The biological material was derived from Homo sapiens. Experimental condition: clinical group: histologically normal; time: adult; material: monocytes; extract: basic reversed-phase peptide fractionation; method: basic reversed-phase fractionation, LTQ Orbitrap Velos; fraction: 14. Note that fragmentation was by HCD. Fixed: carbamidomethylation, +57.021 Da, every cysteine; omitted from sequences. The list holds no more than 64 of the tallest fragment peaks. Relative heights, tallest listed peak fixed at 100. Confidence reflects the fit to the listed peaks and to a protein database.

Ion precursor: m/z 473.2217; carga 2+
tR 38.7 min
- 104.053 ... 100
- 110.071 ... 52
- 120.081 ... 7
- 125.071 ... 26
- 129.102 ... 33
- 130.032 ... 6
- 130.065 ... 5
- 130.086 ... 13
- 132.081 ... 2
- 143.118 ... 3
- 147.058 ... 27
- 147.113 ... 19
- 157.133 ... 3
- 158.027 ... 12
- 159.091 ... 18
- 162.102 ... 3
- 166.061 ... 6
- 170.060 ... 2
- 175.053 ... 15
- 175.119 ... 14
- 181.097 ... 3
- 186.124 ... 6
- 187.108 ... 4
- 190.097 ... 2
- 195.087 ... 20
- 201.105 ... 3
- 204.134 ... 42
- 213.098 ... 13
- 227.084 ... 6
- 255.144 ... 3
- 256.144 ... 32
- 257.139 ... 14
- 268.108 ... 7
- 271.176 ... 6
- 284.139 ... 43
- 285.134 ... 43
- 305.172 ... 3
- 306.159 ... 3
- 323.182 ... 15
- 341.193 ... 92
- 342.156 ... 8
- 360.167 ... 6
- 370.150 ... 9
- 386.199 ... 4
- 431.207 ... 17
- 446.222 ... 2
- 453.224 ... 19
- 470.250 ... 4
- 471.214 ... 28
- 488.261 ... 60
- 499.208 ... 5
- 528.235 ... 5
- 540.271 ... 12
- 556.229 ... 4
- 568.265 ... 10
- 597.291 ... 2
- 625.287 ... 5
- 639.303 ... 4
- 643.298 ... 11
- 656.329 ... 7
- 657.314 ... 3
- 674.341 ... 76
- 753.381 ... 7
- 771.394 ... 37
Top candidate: (+43.01)-MPWFHGK
How sure: 0.99
Modifications: carbamylation on the N-terminus
Formula: C45H60N12O9S
Calculated mass: 944.4327 Da
Intensity explained: 80%
Residues whose order the peaks leave open: none
Labelled peaks:
- M immonium, 104.053
- H immonium, 110.071
- F immonium, 120.081
- y1-18, 129.102
- y1-17, 130.086
- a1, 147.058
- y1, 147.113
- W immonium, 159.091
- b1, 175.053
- y2-18, 186.124
- y2-17, 187.108
- int(HG), 195.087
- y2, 204.134
- int(PW-28), 256.144
- int(FH-28), 257.139
- int(PW), 284.139
- int(FH), 285.134
- y3-18, 323.182
- y3, 341.193
- int(FHG), 342.156
- y6(2+), 386.199
- int(PWF), 431.207
- y4-18, 470.250
- int(WFH), 471.214
- y4, 488.261
- int(WFHG), 528.235
- int(PWFH), 568.265
- int(PWFHG), 625.287
- y5-17, 657.314
- y5, 674.341
- y6, 771.394